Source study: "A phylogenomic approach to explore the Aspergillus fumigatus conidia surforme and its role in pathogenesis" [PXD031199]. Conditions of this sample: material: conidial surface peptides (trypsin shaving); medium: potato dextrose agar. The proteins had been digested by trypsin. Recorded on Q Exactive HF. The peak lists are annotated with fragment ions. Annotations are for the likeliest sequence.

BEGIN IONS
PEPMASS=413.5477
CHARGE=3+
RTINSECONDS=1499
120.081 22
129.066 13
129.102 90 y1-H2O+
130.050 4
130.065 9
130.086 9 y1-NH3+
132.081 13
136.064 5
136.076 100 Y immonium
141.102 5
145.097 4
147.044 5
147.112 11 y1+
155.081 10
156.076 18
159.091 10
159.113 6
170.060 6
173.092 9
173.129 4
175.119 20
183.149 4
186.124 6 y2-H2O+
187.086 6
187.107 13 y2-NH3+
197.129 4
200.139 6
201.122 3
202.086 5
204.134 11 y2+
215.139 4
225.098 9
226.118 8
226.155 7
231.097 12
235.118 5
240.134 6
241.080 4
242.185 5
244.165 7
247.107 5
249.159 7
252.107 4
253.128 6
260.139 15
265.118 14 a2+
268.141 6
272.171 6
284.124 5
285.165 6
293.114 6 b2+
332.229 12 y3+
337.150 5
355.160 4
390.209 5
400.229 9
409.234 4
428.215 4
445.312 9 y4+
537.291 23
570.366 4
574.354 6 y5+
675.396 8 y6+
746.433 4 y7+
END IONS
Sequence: YEEAATELKGK 0.99
Mods: none
Molecular formula: C54H87N13O20
Calculated mass: 1237.6190 Da
Precursor error: +1.8 ppm
Share of listed intensity explained: 44%
Bond coverage: 8 of 10
Stretches of unproven order: Y1-E2, E3-A4